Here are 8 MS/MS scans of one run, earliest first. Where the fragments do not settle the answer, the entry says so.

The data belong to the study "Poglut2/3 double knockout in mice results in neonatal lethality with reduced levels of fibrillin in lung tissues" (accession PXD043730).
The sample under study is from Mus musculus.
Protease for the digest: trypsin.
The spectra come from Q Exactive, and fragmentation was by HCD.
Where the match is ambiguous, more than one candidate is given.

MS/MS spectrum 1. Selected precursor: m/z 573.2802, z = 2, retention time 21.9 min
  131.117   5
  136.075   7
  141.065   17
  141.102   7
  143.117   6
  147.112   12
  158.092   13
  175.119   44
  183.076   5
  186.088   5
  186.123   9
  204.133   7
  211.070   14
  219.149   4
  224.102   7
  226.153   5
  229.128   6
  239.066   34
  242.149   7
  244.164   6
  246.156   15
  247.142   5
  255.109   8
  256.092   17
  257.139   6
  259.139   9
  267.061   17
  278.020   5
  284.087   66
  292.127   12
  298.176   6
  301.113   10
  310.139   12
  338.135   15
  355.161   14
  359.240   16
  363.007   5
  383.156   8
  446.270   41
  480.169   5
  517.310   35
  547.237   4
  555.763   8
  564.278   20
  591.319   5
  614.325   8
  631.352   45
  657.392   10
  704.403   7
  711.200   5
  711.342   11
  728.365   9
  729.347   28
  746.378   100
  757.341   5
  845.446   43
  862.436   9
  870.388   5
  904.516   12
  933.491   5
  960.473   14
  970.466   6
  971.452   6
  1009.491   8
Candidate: [+57.0215]-QDVDNASLAR, 90%
Precursor error: -1.2 ppm
Bond coverage: 9 of 9
Peaks accounted for: 158.09 (a1+), 175.12 (y1+), 186.09 (b1+), 229.13 (y2-NH3+), 246.16 (y2+), 284.09 (b2-NH3+), 301.11 (b2+), 359.24 (y3+), 383.16 (b3-NH3+), 446.27 (y4+), 517.31 (y5+), 564.28 (parent-H2O++), 614.33 (y6-NH3+), 631.35 (y6+), 728.37 (y7-H2O+), 729.35 (y7-NH3+), 746.38 (y7+), 845.45 (y8+), 960.47 (y9+)

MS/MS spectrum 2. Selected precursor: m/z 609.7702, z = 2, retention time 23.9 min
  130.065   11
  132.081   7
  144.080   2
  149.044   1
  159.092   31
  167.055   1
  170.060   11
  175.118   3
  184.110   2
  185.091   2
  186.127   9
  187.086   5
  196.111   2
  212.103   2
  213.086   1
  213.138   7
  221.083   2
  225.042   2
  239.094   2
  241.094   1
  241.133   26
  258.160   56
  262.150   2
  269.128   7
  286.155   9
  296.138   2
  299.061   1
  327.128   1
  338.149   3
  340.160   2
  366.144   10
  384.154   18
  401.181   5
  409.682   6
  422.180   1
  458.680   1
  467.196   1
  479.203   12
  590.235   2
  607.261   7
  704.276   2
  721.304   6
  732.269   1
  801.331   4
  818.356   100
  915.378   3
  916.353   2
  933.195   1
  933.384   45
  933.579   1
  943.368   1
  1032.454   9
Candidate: WVDPNQGC[+57.0215]SR, 99%
Precursor error: +0.9 ppm
Bond coverage: 9 of 9
Peaks accounted for: 159.09 (immonium W), 175.12 (y1+), 185.09 (int. DP-CO), 212.10 (int. PN), 213.09 (int. DP), 258.16 (a2+), 262.15 (y2+), 286.16 (b2+), 327.13 (int. DPN), 340.16 (int. PNQ), 401.18 (b3+), 409.68 (y7++), 422.18 (y3+), 458.68 (y8-NH3++), 467.20 (y8++), 479.20 (y4+), 590.24 (y5-NH3+), 607.26 (y5+), 704.28 (y6-NH3+), 721.30 (y6+), 801.33 (y7-NH3+), 818.36 (y7+), 915.38 (y8-H2O+), 916.35 (y8-NH3+), 933.38 (y8+), 1032.45 (y9+)

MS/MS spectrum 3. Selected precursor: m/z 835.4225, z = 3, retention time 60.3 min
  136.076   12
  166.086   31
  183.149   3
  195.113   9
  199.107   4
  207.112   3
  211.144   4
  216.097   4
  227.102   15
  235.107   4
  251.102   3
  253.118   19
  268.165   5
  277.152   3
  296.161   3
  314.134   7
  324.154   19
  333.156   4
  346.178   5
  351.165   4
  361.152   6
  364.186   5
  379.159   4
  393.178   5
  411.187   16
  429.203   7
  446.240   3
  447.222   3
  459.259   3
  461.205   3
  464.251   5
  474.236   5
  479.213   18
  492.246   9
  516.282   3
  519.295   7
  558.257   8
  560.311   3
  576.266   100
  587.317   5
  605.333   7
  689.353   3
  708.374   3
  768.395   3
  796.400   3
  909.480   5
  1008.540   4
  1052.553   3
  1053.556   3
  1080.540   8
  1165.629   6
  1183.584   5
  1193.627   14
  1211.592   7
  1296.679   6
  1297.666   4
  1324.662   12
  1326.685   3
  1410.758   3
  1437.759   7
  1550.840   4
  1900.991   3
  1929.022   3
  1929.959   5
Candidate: GASYLLMGQVEENRGPILPPESF, 90%
Precursor error: +1.6 ppm
Bond coverage: 9 of 22
Peaks accounted for: 136.08 (immonium Y), 166.09 (y1+), 183.15 (int. PI-CO), 195.11 (int. PP), 199.11 (int. PE-CO), 211.14 (int. PI), 216.10 (b3+), 227.10 (int. PE), 235.11 (y2-H2O+), 251.10 (int. SY), 253.12 (y2+), 268.17 (int. GPI), 314.13 (int. PES), 324.15 (int. PPE), 346.18 (int. SYL-H2O), 351.17 (a4+), 361.15 (b4-H2O+), 364.19 (int. SYL), 379.16 (b4+), 411.19 (int. PPES), 461.21 (y4-H2O+), 464.25 (a5+), 474.24 (b5-H2O+), 479.21 (y4+), 492.25 (b5+), 558.26 (y5-H2O+), 576.27 (y5+), 587.32 (b6-H2O+), 605.33 (b6+), 689.35 (y6+), 1053.56 (b20-NH3++), 1900.99 (a18+), 1929.02 (b18+)

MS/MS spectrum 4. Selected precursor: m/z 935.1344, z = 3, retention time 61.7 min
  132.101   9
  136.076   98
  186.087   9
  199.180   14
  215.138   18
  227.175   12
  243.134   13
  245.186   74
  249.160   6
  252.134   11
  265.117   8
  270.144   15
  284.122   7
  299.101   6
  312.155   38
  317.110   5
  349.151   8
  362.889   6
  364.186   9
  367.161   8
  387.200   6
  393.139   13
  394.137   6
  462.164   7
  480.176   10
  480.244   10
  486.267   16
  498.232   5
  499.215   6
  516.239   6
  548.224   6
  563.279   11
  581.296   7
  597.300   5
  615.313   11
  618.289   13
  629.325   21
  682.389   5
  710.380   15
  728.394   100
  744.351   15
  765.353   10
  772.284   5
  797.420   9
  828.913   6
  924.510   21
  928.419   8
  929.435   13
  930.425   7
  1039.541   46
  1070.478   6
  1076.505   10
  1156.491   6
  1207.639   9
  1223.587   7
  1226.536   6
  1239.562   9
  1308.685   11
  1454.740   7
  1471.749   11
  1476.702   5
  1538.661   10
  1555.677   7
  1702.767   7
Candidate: IEGSNKVPVDPATYGQFYGGDSYIIL, 90%
Precursor error: +2.2 ppm
Bond coverage: 12 of 25
Peaks accounted for: 132.10 (y1+), 136.08 (immonium Y), 186.09 (int. GQ), 215.14 (a2+), 227.18 (y2-H2O+), 243.13 (b2+), 245.19 (y2+), 252.13 (int. PAT-H2O), 265.12 (int. TY), 270.14 (int. PAT), 284.12 (int. DPA), 312.16 (int. PVD), 317.11 (int. GGDS), 349.15 (int. YGQ), 364.19 (int. SYI), 387.20 (int. GSNK), 393.14 (int. YGGD), 480.24 (int. PVDPA), 581.30 (int. PVDPAT), 618.29 (int. PATYGQ), 629.33 (b6+), 710.38 (b7-H2O+), 728.39 (b7+), 828.91 (b16++), 924.51 (b9+), 1039.54 (b10+), 1207.64 (b12+), 1223.59 (b23++), 1308.69 (b13+), 1454.74 (b14-NH3+), 1471.75 (b14+)

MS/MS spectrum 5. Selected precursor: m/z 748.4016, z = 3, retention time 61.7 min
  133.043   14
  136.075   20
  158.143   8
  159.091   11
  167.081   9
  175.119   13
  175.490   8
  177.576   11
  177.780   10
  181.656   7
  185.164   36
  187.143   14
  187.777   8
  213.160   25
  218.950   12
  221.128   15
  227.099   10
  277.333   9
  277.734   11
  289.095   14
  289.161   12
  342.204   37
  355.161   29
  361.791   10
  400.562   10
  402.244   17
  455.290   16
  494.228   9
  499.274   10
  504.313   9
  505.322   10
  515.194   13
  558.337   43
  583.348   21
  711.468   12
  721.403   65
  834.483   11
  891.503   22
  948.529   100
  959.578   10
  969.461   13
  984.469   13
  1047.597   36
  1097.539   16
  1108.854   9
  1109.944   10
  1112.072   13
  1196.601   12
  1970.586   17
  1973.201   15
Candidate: LVEIQC[+57.0215]PEQVVGGIYGVLNR, 99%
Precursor error: +2.2 ppm
Bond coverage: 15 of 19
Peaks accounted for: 133.04 (immonium C(cam)), 136.08 (immonium Y), 175.12 (y1+), 185.16 (a2+), 213.16 (b2+), 289.10 (int. QC[+57.0215]), 289.16 (y2+), 342.20 (b3+), 355.16 (int. PEQ), 402.24 (y3+), 455.29 (b4+), 515.19 (int. QC[+57.0215]PE), 558.34 (y5+), 583.35 (b5+), 721.40 (y6+), 834.48 (y7+), 891.50 (y8+), 948.53 (y9+), 969.46 (b8+), 1047.60 (y10+), 1097.54 (b9+), 1196.60 (b10+)

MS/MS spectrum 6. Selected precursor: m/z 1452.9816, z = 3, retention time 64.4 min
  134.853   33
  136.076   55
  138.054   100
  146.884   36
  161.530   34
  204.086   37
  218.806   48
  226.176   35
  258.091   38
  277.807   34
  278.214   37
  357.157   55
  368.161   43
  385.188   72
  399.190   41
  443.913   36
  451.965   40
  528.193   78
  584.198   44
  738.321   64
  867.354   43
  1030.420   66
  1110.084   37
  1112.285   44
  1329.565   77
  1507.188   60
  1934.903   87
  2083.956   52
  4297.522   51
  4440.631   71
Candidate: YGFC[+57.0215]PETAMSTVGGNSEGAPC[+57.0215]VFPFTFLGNKYESC[+57.0215]TSAGR picked at isotope +3, 60%
Peaks accounted for: 136.08 (immonium Y), 357.16 (int. PC[+57.0215]V), 368.16 (b3+), 399.19 (int. PETA), 528.19 (b4+), 738.32 (y7+), 867.35 (y8+), 1030.42 (y9+), 1329.57 (y12+), 1934.90 (y17+)

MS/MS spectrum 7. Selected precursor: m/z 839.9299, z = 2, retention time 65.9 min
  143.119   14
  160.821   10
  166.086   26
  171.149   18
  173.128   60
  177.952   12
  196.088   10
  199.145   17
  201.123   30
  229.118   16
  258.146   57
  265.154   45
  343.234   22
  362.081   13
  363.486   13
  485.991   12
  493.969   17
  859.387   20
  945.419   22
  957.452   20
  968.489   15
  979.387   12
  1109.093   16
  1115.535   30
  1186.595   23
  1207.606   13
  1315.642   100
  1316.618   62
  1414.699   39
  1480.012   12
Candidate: SLGISPFHEFAEVVF, 99%
Precursor error: +3.0 ppm
Bond coverage: 8 of 14
Peaks accounted for: 166.09 (y1+), 171.15 (int. VV-CO), 173.13 (a2+), 199.15 (int. VV), 201.12 (b2+), 229.12 (int. EV), 258.15 (b3+), 265.15 (y2+), 968.49 (b9+), 1115.54 (b10+), 1186.60 (b11+), 1315.64 (b12+), 1414.70 (b13+)

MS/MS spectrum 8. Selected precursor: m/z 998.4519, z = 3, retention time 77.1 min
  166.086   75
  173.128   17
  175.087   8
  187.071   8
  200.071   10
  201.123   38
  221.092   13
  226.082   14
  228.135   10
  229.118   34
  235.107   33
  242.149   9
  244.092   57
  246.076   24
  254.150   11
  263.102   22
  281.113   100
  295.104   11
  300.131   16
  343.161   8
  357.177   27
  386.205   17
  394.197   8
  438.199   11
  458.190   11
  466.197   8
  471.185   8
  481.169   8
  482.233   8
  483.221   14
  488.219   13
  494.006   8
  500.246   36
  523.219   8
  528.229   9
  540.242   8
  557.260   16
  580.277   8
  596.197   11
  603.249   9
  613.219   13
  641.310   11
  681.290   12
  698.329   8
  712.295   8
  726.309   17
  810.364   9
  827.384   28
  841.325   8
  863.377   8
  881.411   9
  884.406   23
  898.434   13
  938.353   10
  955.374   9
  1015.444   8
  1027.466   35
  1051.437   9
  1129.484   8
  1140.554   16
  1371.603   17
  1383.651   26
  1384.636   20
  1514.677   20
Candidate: SLGQNPTEAELQDMINEVDADGNGTIDF, 90%
Precursor error: +3.2 ppm
Bond coverage: 12 of 27
Peaks accounted for: 166.09 (y1+), 173.13 (a2+), 187.07 (int. DA), 201.12 (b2+), 228.14 (int. IN), 229.12 (int. EV), 242.15 (int. LQ), 244.09 (int. QD), 263.10 (y2-H2O+), 281.11 (y2+), 300.13 (int. GQN), 343.16 (int. NEV), 357.18 (int. LQD), 386.21 (b4+), 394.20 (y3+), 458.19 (int. NEVD), 482.23 (b5-H2O+), 483.22 (b5-NH3+), 488.22 (int. LQDM), 500.25 (b5+), 528.23 (int. PTEAE), 580.28 (b6-NH3+), 641.31 (int. PTEAEL), 810.36 (b8-NH3+), 827.38 (b8+), 898.43 (b9+), 1027.47 (b10+), 1140.55 (b11+), 1383.65 (b13+), 1514.68 (b14+)